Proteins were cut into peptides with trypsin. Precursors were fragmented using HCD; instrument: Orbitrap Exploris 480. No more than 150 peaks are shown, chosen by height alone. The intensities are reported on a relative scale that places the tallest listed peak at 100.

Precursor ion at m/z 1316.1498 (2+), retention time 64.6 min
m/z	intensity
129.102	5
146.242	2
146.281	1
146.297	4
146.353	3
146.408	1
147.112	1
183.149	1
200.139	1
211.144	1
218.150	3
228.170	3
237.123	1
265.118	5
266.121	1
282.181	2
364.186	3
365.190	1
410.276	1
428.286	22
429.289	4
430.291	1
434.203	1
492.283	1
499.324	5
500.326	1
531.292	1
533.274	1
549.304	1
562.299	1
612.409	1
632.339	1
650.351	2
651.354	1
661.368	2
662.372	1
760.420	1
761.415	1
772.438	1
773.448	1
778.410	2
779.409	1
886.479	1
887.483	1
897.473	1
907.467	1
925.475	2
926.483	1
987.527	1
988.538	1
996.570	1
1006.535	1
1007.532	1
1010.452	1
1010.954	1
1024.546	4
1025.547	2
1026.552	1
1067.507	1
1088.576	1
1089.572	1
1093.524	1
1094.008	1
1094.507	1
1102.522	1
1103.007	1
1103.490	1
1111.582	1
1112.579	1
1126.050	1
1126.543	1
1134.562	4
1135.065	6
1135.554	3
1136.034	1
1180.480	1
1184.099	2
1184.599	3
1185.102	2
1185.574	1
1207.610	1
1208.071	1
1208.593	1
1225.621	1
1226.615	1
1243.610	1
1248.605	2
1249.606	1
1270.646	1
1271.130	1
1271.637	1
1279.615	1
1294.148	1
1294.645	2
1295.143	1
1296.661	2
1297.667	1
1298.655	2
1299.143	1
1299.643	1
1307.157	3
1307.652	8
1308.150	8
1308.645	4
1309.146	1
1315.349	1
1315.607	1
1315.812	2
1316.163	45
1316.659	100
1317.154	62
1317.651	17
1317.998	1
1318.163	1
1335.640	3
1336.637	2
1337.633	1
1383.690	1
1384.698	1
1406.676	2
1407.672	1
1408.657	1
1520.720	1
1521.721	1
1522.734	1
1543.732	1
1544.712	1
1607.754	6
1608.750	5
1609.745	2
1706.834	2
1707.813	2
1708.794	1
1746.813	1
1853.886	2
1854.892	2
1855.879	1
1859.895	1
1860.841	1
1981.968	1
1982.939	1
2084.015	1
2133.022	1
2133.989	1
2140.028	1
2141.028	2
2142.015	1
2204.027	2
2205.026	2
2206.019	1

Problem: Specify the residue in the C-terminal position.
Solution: Lysine, written K.

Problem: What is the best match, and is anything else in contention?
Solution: TYVKGTQFVSNASC[Carbamidomethyl]TTNC[Carbamidomethyl]LAPIAK
How sure: 99%

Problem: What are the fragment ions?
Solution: y1 +K at 147.112, y2 +A at 218.150, y4 +PI at 428.286, y5 +A at 499.324, y6 +L at 612.409, y7 +C[Carbamidomethyl] at 772.438, y8 +N at 886.479, y9 +T at 987.527, y10 +T at 1088.576, y11 +C[Carbamidomethyl] at 1248.605, y12 +S at 1335.640, y13 +A at 1406.676, y14 +N at 1520.720, y15 +S at 1607.754, y16 +V at 1706.834, y17 +F at 1853.886, y18 +Q at 1981.968, y20 +GT at 2140.028, y21^2 +K at 1134.562, y22^2 +V at 1184.099, b2 +TY at 265.118, b3 +V at 364.186, b4 +K at 492.283, b5 +G at 549.304, b6 +T at 650.351, b7 +Q at 778.410, b8 +F at 925.475, b9 +V at 1024.546, b10 +S at 1111.582, b11 +N at 1225.621, b12 +A at 1296.661, b13 +S at 1383.690, b14 +C[Carbamidomethyl] at 1543.732, b18^2 at 1010.452, b20 +LA at 2204.027, b20^2 at 1102.522, y1-H2O at 129.102, y2-H2O at 200.139, y4-H2O at 410.276, y21-NH3^2 at 1126.050, b5-H2O at 531.292, b6-H2O at 632.339, b8-H2O at 907.467, b9-H2O at 1006.535, b11-H2O at 1207.610, b11-NH3 at 1208.593, b20-NH3^2 at 1094.008, a2 at 237.123, precursor-H2O^2 at 1307.157, int(PI-CO) at 183.149, int(PI) at 211.144, int(VK) at 228.170, int(LAP) at 282.181, int(GTQF) at 434.203, b2+i at 266.121, b3+i at 365.190, y4+i at 429.289, y4+2i at 430.291, y5+i at 500.326, b6+i at 651.354, b7+i at 779.409, y8+i at 887.483, b8+i at 926.483, y9+i at 988.538, b9-H2O+i at 1007.532, b18^2+i at 1010.954, b9+i at 1025.547, b9+2i at 1026.552, y10+i at 1089.572, b20-NH3^2+i at 1094.507, b10+i at 1112.579, y21-NH3^2+i at 1126.543, y21^2+i at 1135.065, y22^2+i at 1184.599, y22^2+2i at 1185.102, b11+i at 1226.615, y11+i at 1249.606, b12+i at 1297.667, precursor-H2O^2+i at 1307.652, precursor-H2O^2+2i at 1308.150, precursor-H2O^2+3i at 1308.645, y12+i at 1336.637, y12+2i at 1337.633, b13+i at 1384.698, y13+i at 1407.672, y14+i at 1521.721, y14+2i at 1522.734, y15+i at 1608.750, y15+2i at 1609.745, y17+i at 1854.892, y20+i at 2141.028, y20+2i at 2142.015, b20+i at 2205.026, b20+2i at 2206.019

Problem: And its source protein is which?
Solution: Glyceraldehyde-3-phosphate dehydrogenase (BT_4263, Q89ZV8, Bacteroides thetaiotaomicron), residues 139 to 162 (other genes whose proteins hold it: 2).

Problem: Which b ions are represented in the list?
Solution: b2, b3, b4, b5, b6, b7, b8, b9, b10, b11, b12, b13, b14, b18 and b20.